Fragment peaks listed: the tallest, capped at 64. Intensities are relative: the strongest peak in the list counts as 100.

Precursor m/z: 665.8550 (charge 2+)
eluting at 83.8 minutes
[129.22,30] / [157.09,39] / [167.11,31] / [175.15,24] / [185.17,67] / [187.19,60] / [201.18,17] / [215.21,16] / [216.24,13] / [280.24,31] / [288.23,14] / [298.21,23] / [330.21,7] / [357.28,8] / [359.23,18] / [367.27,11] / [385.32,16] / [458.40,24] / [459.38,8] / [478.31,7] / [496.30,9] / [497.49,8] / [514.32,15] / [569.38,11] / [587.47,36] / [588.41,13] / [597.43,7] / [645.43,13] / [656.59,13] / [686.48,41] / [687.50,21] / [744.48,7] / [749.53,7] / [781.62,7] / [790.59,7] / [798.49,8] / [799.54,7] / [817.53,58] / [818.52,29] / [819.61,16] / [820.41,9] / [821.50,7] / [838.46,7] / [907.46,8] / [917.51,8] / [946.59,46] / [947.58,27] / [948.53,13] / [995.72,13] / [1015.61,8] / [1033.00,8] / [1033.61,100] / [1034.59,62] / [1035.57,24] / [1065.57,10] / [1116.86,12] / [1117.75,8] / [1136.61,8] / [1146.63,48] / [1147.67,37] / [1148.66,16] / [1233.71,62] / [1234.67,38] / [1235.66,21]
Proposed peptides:
* PSLSEMVEVALR [almost certain, 99%]
Modified residues: none
Calculated mass: 1329.6962 Da
Error: -0.6 ppm
Backbone bonds with an ion: 11 of 11
Protein: Alkaline phosphatase, tissue-nonspecific isozyme (Alpl, P09242)
Protein positions: 307-318
Organism: Mus musculus
Precursor neutral mass: 1329.695 Da
Fragment annotation:
[129.22,30] = none / [157.09,39] = a2 / [167.11,31] = b2-H2O / [175.15,24] = y1 / [185.17,67] = b2 / [187.19,60] = none / [201.18,17] = none / [215.21,16] = none / [216.24,13] = none / [280.24,31] = b3-H2O / [288.23,14] = y2 / [298.21,23] = b3 / [330.21,7] = none / [357.28,8] = a4 / [359.23,18] = y3 / [367.27,11] = b4-H2O / [385.32,16] = b4 / [458.40,24] = y4 / [459.38,8] = y4 M+1 / [478.31,7] = none / [496.30,9] = b5-H2O / [497.49,8] = none / [514.32,15] = b5 / [569.38,11] = y5-H2O / [587.47,36] = y5 / [588.41,13] = y5 M+1 / [597.43,7] = none / [645.43,13] = b6 / [656.59,13] = none / [686.48,41] = y6 / [687.50,21] = y6 M+1 / [744.48,7] = b7 / [749.53,7] = none / [781.62,7] = none / [790.59,7] = none / [798.49,8] = none / [799.54,7] = none / [817.53,58] = y7 / [818.52,29] = y7 M+1 / [819.61,16] = none / [820.41,9] = none / [821.50,7] = none / [838.46,7] = none / [907.46,8] = none / [917.51,8] = none / [946.59,46] = y8 / [947.58,27] = y8 M+1 / [948.53,13] = none / [995.72,13] = none / [1015.61,8] = none / [1033.00,8] = none / [1033.61,100] = y9 / [1034.59,62] = y9 M+1 / [1035.57,24] = none / [1065.57,10] = none / [1116.86,12] = none / [1117.75,8] = none / [1136.61,8] = none / [1146.63,48] = y10 / [1147.67,37] = y10 M+1 / [1148.66,16] = none / [1233.71,62] = y11 / [1234.67,38] = y11 M+1 / [1235.66,21] = none

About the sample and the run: Derived from Mus musculus. Recorded for this sample: strain: TX1072 female embryonic stem cell line or derived clone; material: embryonic stem cell nuclear extract; extract: anti-FLAG immunoprecipitation, on-bead digest. Proteolytic enzyme: trypsin. Instrument: Orbitrap Fusion (fragmentation by HCD). Expect fragment mass errors of up to 0.5 m/z.